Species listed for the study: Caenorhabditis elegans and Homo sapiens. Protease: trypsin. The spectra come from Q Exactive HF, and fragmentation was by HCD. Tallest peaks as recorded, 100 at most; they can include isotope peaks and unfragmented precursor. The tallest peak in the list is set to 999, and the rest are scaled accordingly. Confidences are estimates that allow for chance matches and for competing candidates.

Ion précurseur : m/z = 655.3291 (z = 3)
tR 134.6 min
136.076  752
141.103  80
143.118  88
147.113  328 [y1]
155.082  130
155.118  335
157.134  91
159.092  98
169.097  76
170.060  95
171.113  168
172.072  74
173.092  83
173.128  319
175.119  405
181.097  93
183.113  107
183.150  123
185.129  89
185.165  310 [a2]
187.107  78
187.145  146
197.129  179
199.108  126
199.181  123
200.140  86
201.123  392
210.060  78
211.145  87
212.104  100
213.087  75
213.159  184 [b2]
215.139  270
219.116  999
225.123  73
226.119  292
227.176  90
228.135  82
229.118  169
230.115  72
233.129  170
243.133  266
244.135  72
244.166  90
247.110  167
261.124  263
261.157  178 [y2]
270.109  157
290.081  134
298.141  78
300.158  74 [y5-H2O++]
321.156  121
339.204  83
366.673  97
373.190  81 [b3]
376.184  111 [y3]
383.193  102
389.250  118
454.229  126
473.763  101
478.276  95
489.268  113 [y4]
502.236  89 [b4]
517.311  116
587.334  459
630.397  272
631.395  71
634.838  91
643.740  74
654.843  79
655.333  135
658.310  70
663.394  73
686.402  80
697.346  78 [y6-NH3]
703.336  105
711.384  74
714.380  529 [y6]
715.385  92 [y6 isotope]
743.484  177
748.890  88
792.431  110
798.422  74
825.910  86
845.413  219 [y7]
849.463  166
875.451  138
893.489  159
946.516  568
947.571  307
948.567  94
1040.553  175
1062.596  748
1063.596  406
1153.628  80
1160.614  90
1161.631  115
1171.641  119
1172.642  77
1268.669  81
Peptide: LVC(cam)EFTQQIMPQIDNK
Assignment confidence: fairly confident, 90%
Other contenders: none
Modifications: carbamidomethylation on C3
Molecular formula: C85H138N22O27S2
Calculated mass: 1962.9543 Da
Mass error: +5.7 ppm
Bonds covered: 9 of 15
Measured neutral mass: 1962.965 Da
Order taken from the database: L1-V2, F5-I9, P11-Q12
Probably mixed in: M(ox)VDGFILQTLR, charge 2, m/z 654.85; its peaks: 175.119 is y1; 247.110 is b2; 389.250 is y3; 517.311 is y4; 630.397 is y5; 743.484 is y6; 947.571 is y8; 1062.596 is y9